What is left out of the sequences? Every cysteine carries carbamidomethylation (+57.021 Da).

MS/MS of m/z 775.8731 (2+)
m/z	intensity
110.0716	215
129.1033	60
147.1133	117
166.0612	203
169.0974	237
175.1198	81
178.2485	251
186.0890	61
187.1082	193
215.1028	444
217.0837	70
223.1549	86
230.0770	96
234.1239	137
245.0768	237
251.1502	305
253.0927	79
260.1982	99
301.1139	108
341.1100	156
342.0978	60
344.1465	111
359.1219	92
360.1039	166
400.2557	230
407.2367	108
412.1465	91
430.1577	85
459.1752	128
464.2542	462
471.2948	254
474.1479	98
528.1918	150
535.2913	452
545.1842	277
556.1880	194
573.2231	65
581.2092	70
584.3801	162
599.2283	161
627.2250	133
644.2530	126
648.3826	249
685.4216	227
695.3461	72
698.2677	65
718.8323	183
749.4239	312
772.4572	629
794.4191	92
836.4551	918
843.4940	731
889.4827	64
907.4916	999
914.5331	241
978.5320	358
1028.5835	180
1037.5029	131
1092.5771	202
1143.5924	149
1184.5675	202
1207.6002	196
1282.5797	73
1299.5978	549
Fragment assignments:
mz,ion
147.11,y1 +K
260.20,y2 +I
407.24,y3 +M[Oxidation]
464.25,y4 +G
535.29,y5 +A
648.38,y6 +L
749.42,y7 +T
836.46,y8 +S
907.49,y9 +A
978.53,y10 +A
1092.58,y11 +N
1207.60,y12 +D
215.10,b2 +VD
344.15,b3 +E
459.18,b4 +D
573.22,b5 +N
644.25,b6 +A
129.10,y1-18
400.26,y4-64
471.29,y5-64
584.38,y6-64
685.42,y7-64
772.46,y8-64
843.49,y9-64
889.48,y9-18
914.53,y10-64
1028.58,y11-64
556.19,b5-17
627.23,b6-17
698.27,b7-17
187.11,a2
186.09,NA internal
217.08,DE-28 internal
230.08,DN internal
245.08,DE internal
301.11,DNA internal
341.11,EDN-18 internal
359.12,EDN internal
360.10,DED internal
430.16,EDNA internal
474.15,DEDN internal
Sequence: VDEDNAASTLAGM[Oxidation]IK, 99%
Mods: oxidation on M13
Calculated monoisotopic mass: 1549.7294 Da
Precursor error: +1.5 ppm
Intensity explained: 72%
Backbone bonds with an ion: 13 of 14
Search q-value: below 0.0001
Protein: SLH domain-containing protein (Moth_0188, Q2RM16)
Taxon: Moorella thermoacetica
Residues the ladder does not order: V1-D2

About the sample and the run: Source species: Moorella thermoacetica ATCC 39073. For digestion, trypsin was used. The fragmentation method was HCD, and the measurements were made on Orbitrap Fusion Lumos.